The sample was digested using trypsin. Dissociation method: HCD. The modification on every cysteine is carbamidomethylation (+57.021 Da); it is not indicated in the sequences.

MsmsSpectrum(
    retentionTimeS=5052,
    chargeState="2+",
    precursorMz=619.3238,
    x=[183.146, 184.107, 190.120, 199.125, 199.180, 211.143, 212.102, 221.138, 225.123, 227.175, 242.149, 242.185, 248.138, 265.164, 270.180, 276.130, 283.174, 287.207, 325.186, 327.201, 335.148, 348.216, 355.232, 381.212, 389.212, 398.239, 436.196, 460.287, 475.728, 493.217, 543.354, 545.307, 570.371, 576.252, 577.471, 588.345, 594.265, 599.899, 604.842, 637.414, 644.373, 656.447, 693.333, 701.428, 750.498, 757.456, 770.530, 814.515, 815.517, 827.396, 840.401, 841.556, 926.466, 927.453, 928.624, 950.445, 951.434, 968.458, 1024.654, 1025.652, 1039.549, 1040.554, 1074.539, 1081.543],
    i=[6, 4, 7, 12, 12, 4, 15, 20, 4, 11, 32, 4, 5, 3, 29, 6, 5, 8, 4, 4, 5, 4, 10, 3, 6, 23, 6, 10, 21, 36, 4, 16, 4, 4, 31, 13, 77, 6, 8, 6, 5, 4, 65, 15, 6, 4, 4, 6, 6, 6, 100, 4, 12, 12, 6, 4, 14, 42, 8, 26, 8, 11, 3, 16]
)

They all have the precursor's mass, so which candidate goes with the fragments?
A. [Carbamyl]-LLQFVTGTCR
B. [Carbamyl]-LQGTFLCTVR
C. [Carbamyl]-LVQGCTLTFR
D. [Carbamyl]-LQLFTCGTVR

Result: A, [Carbamyl]-LLQFVTGTCR.

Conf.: 0.99
Interpreted peaks:
840.401	y7
594.265	y5
693.333	y6
968.458	y8
493.217	y4
242.149	int(LQ)
270.180	b2
398.239	b3
475.728	y8-H2O^2+
1081.543	y9
545.307	b4
951.434	y8-NH3
436.196	y3
644.373	b5
335.148	y2
950.445	y8-H2O
242.185	a2
576.252	y5-H2O
381.212	b3-NH3